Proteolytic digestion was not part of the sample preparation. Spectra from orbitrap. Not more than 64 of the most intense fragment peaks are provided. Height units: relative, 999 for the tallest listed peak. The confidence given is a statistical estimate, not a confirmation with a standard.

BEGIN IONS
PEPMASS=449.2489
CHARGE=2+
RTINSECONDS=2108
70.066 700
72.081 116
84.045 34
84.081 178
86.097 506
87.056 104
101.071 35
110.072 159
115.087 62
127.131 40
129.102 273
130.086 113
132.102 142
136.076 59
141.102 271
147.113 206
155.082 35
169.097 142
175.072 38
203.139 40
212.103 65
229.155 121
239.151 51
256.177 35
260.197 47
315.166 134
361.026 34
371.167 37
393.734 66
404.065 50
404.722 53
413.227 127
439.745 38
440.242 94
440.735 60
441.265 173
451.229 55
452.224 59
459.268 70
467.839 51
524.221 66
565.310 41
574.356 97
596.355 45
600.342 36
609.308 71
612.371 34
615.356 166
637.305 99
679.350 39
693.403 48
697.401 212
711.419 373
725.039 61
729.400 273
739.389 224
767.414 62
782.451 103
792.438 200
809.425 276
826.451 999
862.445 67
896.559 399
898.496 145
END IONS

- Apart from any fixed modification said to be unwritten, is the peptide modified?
  No, none.

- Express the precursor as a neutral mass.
  The calculation (m/z − 1.00728) × 2 returns 896.483 Da.

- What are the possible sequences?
  APNGVRNGL (high)

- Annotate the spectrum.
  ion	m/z
y1	132.102
y4	459.268
y6	615.356
y7	729.400
y8	826.451
b2	169.097
y8-NH3	809.425
a2	141.102
p-H2O++	440.242
p-NH3++	440.735
internal-PN	212.103
internal-VR	256.177
imm. P	70.066
imm. V	72.081
imm. L/I	86.097
imm. N	87.056

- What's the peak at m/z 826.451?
  At m/z 826.451 the ion is y8, which denotes the last 8 residues (PNGVRNGL), charge 1+.